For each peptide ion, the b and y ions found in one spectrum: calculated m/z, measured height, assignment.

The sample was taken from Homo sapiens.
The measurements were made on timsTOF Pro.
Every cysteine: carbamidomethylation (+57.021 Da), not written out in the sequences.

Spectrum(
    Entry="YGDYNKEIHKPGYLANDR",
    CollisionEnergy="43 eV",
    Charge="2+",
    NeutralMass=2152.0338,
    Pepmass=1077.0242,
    mzs=np.array([1283.686,1248.601,1170.601,1120.506,983.447,905.448,870.363,741.320,613.225,475.226,404.189]),
    intensities=np.array([794,561,150,342,698,999,602,547,780,561,602]),
    annotation=["y11","b10","y10","b9","b8","y8","b7","b6","b5","y4","y3"]
)

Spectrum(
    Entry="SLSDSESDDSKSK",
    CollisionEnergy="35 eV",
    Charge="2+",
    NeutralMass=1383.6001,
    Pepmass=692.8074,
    mzs=np.array([1184.491,1097.459,1023.375,982.432,936.343,895.400,766.358,706.289,679.326,619.257,564.299,490.214,449.272,403.182,362.240,288.155,234.145]),
    intensities=np.array([556,104,94,754,575,377,547,113,773,264,94,452,707,245,264,999,198]),
    annotation=["y11","y10","b10","y9","b9","y8","y7","b7","y6","b6","y5","b5","y4","b4","y3","b3","y2"]
)

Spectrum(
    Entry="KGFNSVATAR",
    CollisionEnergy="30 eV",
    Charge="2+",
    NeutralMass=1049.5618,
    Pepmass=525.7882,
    mzs=np.array([922.474,865.453,718.384,704.373,633.336,604.341,534.267,517.309,447.235,418.241,347.204,333.192]),
    intensities=np.array([999,147,693,135,686,779,172,515,343,251,429,276]),
    annotation=["y9","y8","y7","b7","b6","y6","b5","y5","b4","y4","y3","b3"]
)

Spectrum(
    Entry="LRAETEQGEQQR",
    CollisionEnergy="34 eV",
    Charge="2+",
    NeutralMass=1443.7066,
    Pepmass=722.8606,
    mzs=np.array([1270.602,1175.529,1104.492,1014.485,975.449,885.442,874.401,828.421,745.359,700.362,617.300,571.320,560.279,470.272,431.236,341.230]),
    intensities=np.array([101,212,424,767,404,797,242,222,999,565,535,131,101,242,898,202]),
    annotation=["b11","y10","y9","b9","y8","b8","y7","b7","y6","b6","y5","b5","y4","b4","y3","b3"]
)

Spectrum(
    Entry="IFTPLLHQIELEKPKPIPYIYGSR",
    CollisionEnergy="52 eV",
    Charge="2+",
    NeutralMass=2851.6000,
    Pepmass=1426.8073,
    mzs=np.array([1418.815,1290.720,1192.672,1065.573,1063.630,855.436,595.320]),
    intensities=np.array([999,511,604,128,534,511,511]),
    annotation=["y12","y11","b10","y9","b9","y7","y5"]
)

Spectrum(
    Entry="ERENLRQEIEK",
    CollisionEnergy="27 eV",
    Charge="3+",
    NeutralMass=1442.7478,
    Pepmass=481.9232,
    mzs=np.array([1029.569,798.422,657.860,649.328,642.321,584.807,579.809,529.237,528.265,518.282,515.288,463.744,458.267,399.714,389.239,286.151,276.155]),
    intensities=np.array([17,19,93,429,38,220,122,217,999,84,77,88,43,207,45,131,74]),
    annotation=["y8","b6","y10 2+","b10 2+","b5","b9 2+","y9 2+","b4","b8 2+","y4","y8 2+","b7 2+","y7 2+","b6 2+","y3","b2","y2"]
)